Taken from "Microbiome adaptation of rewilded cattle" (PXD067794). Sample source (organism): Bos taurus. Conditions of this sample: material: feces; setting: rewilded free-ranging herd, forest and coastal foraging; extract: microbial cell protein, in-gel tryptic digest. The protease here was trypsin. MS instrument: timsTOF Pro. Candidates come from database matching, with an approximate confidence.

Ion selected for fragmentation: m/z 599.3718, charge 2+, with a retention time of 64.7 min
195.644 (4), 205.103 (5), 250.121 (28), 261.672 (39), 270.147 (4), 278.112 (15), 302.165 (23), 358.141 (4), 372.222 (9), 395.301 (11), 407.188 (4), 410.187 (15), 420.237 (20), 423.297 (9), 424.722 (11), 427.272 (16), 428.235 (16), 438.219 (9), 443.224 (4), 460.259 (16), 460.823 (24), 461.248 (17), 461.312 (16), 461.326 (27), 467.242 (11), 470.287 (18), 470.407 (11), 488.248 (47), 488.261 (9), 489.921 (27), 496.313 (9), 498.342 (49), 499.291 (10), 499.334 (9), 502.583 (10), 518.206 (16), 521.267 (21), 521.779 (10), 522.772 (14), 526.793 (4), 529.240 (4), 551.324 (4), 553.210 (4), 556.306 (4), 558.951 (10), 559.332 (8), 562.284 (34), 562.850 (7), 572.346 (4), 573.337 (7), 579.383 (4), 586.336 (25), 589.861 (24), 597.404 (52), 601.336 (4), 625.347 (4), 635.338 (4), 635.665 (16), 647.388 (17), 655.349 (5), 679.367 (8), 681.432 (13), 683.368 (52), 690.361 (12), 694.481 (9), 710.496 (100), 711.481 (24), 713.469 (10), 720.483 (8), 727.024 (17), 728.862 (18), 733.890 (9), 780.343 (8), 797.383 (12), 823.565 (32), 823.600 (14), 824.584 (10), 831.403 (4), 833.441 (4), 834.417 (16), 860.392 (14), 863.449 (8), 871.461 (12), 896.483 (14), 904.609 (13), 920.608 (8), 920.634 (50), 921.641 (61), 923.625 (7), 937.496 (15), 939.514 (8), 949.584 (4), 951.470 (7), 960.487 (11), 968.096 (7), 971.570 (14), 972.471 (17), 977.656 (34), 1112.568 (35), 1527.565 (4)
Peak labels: 498.342 = y4; 597.404 = y5; 710.496 = y6; 823.565 = y7; 920.634 = y8; 460.823 = y8++; 977.656 = y9; 278.112 = b2; 488.248 = b4; 601.336 = b5; 250.121 = a2; 460.259 = a4; 573.337 = a5; 423.297 = PIIV internal; 461.326 = y8++ M+1
Rank 1: [Carbamidomethyl]-YGPIIVPIIR
P(correct): 85%
Other candidates: something unlisted [15%]
Molecular formula: C58H96N14O13; Calculated monoisotopic mass: 1196.7281 Da; Precursor mass error: +0.8 ppm; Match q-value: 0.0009; Order not fixed by the main ion series: P7-R10